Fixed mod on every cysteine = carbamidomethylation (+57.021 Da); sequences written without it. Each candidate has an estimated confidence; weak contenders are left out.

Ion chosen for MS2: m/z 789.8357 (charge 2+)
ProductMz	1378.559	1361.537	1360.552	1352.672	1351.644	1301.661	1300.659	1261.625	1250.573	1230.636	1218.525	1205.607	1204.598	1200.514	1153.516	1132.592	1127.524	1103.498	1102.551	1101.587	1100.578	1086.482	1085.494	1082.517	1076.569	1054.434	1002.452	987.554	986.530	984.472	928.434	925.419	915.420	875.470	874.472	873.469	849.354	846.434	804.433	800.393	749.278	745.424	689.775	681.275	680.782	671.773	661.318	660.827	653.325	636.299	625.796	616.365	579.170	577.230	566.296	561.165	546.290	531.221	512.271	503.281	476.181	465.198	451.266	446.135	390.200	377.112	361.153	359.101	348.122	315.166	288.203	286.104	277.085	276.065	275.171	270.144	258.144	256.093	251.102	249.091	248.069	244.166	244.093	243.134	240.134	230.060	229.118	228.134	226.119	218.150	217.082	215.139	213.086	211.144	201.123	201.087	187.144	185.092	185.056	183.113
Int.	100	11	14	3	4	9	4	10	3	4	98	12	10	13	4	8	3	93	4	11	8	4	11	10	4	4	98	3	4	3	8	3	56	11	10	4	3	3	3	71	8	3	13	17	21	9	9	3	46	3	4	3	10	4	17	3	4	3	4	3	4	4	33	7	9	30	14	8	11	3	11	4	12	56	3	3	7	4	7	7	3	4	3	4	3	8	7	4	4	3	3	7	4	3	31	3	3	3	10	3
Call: SICDTSN[+0.9840]FSDYIR - 99%
Calculated monoisotopic mass: 1577.6668 Da
Error: -6.3 ppm
Intensity explained: 70%
Bonds covered: 10 of 12
Organism: Homo sapiens
Neutral mass: 1577.657 Da
Residues whose order the peaks leave open: S1-I2, I12-R13
Ion assignments: 1378.559: y11, 1002.452: y8, 1218.525: y10, 1103.498: y9, 800.393: y6, 276.065: int CD, 915.420: y7, 653.325: y5, 451.266: y3, 201.123: b2, 377.112: int CDT, 680.782: y11-18(2+), 681.275: y11-17(2+), 566.296: y4, 1360.552: y11-18, 361.153: b3, 689.775: y11(2+), 1200.514: y10-18, 1361.537: y11-17, 1085.494: y9-18, 288.203: y2, 359.101: int CDT-18, 1086.482: y9-17, 476.181: b4, 577.230: b5, 217.082: int DT, 248.069: int CD-28, 636.299: y5-17, 183.113: b2-18

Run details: This one is from Homo sapiens. The technique used to fragment the peptides was HCD.